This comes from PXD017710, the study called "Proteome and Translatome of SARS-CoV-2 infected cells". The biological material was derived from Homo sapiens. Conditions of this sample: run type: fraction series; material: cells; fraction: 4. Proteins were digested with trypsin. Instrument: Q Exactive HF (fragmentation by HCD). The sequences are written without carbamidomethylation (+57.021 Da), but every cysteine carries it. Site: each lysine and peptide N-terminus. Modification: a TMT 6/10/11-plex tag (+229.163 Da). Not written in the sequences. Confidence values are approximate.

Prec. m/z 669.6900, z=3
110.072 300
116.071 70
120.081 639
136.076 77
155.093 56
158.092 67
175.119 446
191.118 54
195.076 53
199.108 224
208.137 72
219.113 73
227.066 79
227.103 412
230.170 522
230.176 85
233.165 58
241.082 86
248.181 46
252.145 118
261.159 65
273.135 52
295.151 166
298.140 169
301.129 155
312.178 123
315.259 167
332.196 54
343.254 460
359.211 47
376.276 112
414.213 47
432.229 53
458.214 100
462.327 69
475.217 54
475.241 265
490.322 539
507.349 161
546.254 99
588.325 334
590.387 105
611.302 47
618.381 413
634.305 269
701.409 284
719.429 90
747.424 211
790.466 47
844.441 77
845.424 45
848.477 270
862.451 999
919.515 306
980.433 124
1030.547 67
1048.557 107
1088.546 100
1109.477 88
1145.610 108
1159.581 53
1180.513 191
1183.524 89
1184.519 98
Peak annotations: [(175.119, "y1"), (312.178, "y2"), (475.241, "y3"), (588.325, "y4"), (701.409, "y5"), (848.477, "y6"), (919.515, "y7"), (1048.557, "y8"), (1145.610, "y9"), (343.254, "b1"), (490.322, "b2"), (618.381, "b3"), (747.424, "b4"), (862.451, "b5"), (1088.546, "b7"), (1159.581, "b8"), (158.092, "y1-17"), (295.151, "y2-17"), (458.214, "y3-17"), (1030.547, "y8-18"), (844.441, "b5-18"), (845.424, "b5-17"), (315.259, "a1"), (462.327, "a2"), (590.387, "a3"), (719.429, "a4"), (191.118, "int. AF-28"), (199.108, "int. PE-28"), (219.113, "int. AF"), (227.103, "int. PE"), (233.165, "int. FL-28"), (261.159, "int. FL"), (273.135, "int. YH-28"), (298.140, "int. PEA"), (301.129, "int. YH"), (332.196, "int. AFL"), (414.213, "int. LYH"), (110.072, "Imm-H"), (120.081, "Imm-F"), (136.076, "Imm-Y"), (230.170, "whole tag")]
Peptide candidates: {"LFQEDPEAFLLYHR": "confident, 99%"}
Bond coverage: 13 of 13
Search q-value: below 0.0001
Protein match: Ribosomal RNA-processing protein 8 (RRP8, O43159)
Position in protein: 269-282
Neutral mass: 2006.048 Da
Residues the ladder does not order: none